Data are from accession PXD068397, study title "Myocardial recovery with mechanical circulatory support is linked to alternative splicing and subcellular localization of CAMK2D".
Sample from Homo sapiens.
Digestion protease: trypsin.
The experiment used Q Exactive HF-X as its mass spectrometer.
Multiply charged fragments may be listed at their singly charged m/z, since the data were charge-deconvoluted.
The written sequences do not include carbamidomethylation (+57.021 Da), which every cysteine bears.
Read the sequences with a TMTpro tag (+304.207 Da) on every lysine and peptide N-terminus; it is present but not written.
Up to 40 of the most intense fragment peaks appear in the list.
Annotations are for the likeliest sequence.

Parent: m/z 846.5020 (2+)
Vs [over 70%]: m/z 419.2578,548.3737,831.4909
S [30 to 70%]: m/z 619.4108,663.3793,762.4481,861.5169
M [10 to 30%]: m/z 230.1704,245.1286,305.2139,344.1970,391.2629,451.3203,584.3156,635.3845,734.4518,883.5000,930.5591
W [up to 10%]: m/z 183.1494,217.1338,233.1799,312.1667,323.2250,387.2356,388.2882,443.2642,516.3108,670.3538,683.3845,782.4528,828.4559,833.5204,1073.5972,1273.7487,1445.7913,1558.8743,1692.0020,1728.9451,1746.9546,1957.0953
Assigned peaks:
* 451.3203 = y1 +K
* 548.3737 = y2 +P
* 619.4108 = y3 +A
* 831.4909 = y5 +PD
* 930.5591 = y6 +V
* 1273.7487 = y9 +PFV
* 419.2578 = b1 +N
* 516.3108 = b2 +P
* 663.3793 = b3 +F
* 762.4481 = b4 +V
* 861.5169 = b5 +V
* 1073.5972 = b7 +PD
* 391.2629 = a1
* 635.3845 = a3
* 734.4518 = a4
* 833.5204 = a5
* 1692.0020 = precursor
* 217.1338 = int PF-CO
* 245.1286 = int PF
* 344.1970 = int PFV
* 443.2642 = int PFVV
* 305.2139 = tag ion
Rank 1: NPFVVPDAPK 0.99
Mods: only the fixed ones
Elemental formula: C67[13C]14H128N14[15N]4O20
Calculated mass: 1690.9903 Da
Mass error: -0.5 ppm
Matched intensity: 82%
Bonds covered: 8 of 9
Protein: Titin (TTN, Q8WZ42)
Taxon: Homo sapiens
Measured neutral mass: 1690.989 Da
Residues whose order the peaks leave open: P6-D7